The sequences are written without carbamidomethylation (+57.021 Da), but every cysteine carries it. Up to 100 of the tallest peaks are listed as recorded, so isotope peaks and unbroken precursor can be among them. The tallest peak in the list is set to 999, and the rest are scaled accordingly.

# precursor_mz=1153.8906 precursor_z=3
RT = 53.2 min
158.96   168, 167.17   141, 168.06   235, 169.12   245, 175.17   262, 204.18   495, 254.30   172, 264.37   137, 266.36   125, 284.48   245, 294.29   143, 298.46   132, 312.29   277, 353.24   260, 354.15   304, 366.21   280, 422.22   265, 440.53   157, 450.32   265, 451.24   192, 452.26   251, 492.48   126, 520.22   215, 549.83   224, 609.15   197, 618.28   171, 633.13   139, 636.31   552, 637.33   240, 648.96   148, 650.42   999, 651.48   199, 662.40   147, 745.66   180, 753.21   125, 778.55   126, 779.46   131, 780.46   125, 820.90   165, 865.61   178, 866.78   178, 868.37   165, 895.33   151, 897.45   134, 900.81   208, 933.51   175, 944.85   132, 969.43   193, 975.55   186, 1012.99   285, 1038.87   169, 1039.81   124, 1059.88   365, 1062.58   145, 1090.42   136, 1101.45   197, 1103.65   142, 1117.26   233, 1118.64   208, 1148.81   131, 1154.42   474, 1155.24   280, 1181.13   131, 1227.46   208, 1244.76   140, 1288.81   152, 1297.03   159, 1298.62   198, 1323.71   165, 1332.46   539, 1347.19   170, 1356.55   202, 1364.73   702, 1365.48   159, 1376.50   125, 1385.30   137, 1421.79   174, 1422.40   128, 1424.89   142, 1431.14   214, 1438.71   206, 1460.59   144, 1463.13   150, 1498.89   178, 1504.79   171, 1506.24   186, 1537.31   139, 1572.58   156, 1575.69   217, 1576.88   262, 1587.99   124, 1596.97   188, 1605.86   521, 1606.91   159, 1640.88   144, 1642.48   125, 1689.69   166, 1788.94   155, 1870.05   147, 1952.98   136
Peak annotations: {"175.17": "y1+", "312.29": "y2+", "650.42": "y5+", "778.55": "y6+", "865.61": "y7+", "1438.71": "y12+", "354.15": "b3+", "1118.64": "b11+", "1364.73": "y11-NH3+", "169.12": "b2-H3PO4+", "353.24": "b4-H3PO4+", "520.22": "b5-H2O+", "636.31": "b7-H3PO4+", "933.51": "b10-H3PO4+", "1332.46": "b25-H2O++", "637.33": "b7-H3PO4+ isotope", "651.48": "y5+ isotope"}
Call: S[Phospho]VSPSPVPLSSNYIAQISNGQQLM[Oxidation]SQPQLHR
Confidence: 30%
Not ruled out: SVS[Phospho]PSPVPLSSNYIAQISNGQQLM[Oxidation]SQPQLHR (prob. 25%); SVSPSPVPLSSNYIAQIS[Phospho]NGQQLM[Oxidation]SQPQLHR (prob. 25%); SVSPS[Phospho]PVPLSSNYIAQISNGQQLM[Oxidation]SQPQLHR (prob. 5%)
These differ only in where the modification sits.
Protein match: Kinesin-like protein KIF23 (KIF23, Q02241) | Location: 682-712 | Species: Homo sapiens

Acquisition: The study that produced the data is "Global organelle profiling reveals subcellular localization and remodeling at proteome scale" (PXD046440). Organisms in this study: Homo sapiens and Human coronavirus OC43. Sample conditions: strain: HEK293; material: cells. The peptides result from digestion with trypsin. These are HCD spectra acquired on Orbitrap Fusion Lumos. Fragment m/z values are accurate only to about 0.5.